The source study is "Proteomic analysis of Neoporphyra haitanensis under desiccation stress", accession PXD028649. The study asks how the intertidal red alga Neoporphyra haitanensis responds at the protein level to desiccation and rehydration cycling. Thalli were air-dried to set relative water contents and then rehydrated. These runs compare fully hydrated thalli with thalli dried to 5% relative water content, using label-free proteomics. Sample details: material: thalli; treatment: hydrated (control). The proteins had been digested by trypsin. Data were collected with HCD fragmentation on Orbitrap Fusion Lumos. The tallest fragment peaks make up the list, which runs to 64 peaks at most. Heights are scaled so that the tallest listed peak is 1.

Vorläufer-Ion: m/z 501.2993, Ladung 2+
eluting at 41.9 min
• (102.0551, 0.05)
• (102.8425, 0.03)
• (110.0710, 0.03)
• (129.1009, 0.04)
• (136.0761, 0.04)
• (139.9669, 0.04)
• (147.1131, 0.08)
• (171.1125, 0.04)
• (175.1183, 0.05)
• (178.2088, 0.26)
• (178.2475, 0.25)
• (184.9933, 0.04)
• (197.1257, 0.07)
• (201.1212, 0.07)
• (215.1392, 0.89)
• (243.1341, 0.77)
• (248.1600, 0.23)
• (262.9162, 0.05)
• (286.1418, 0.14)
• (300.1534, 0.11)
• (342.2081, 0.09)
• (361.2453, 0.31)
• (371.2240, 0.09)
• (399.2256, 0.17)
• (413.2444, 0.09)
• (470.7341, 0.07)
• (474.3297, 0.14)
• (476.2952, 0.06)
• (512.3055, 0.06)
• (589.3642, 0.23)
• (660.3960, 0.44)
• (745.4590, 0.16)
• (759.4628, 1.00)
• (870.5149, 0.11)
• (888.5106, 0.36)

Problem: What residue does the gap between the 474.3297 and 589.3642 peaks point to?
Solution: The interval measures 115.0345 and matches aspartate (D), residue mass 115.0269.

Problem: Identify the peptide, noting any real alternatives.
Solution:
1. LEVADILTK (99%)

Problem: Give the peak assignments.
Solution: {"147.1131": "y(1)", "248.1600": "y(2)", "361.2453": "y(3)", "474.3297": "y(4)", "589.3642": "y(5)", "660.3960": "y(6)", "759.4628": "y(7)", "888.5106": "y(8)", "243.1341": "b(2)", "342.2081": "b(3)", "413.2444": "b(4)", "129.1009": "y(1)-18", "371.2240": "y(7)-18^2", "215.1392": "a(2)", "171.1125": "int(VA)", "286.1418": "int(VAD)", "300.1534": "int(EVA)", "399.2256": "int(VADI)", "102.0551": "imm E"}